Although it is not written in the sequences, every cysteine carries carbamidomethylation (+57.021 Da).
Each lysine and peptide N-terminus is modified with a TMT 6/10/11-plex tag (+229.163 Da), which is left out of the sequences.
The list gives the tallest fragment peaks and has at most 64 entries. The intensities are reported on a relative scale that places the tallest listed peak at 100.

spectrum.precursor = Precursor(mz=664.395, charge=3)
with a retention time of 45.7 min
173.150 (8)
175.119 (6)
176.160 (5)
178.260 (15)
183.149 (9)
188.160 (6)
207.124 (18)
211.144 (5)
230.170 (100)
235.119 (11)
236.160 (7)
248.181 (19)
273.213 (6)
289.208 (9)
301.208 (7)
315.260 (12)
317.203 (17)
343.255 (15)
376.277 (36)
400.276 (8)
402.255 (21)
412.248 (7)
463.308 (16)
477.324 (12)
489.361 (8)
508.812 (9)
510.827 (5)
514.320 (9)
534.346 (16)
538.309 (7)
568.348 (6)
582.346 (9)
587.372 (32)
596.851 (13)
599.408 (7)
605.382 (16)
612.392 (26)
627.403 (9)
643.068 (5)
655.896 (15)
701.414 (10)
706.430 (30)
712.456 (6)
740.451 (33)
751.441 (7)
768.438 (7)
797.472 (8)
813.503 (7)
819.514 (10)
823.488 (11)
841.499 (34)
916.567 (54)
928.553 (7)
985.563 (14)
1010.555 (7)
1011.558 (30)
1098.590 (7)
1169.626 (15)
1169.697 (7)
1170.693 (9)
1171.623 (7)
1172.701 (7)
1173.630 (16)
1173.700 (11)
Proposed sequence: ATPLQTPHPLTAASK
Probability: 0.99
Competing matches: none close
Modified residues: only the fixed ones | Theoretical neutral mass: 1990.1617 Da | Backbone bonds with an ion: 12 of 14 | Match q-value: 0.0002 | Precursor neutral mass: 1990.163 Da
Fragment ions: 376.277 [y1], 463.308 [y2], 534.346 [y3], 605.382 [y4], 706.430 [y5], 819.514 [y6], 916.567 [y7], 301.208 [b1], 402.255 [b2], 612.392 [b4], 740.451 [b5], 841.499 [b6], 538.309 [b8^2+], 587.372 [y4-H2O], 823.488 [b6-H2O], 273.213 [a1], 712.456 [a5], 813.503 [a6], 230.170 [cleaved tag]

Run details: Origin (species): Cricetulus griseus. RIPA lysis, DTT/iodoacetamide, SP3 cleanup, on-bead trypsin digestion, TMT10plex labelling, pooling, basic reversed-phase fractionation into 24 fractions; nanoLC C18 90 min gradient, Orbitrap Fusion Lumos, data-dependent top-15 HCD MS2. The sample: tmt channels: CHO-K1-IgG cells, CHL-YN-IgG cells, lung tissue (triplicates); fraction: 12. The digestion used trypsin. Instrument and fragmentation method: Orbitrap Fusion Lumos, HCD.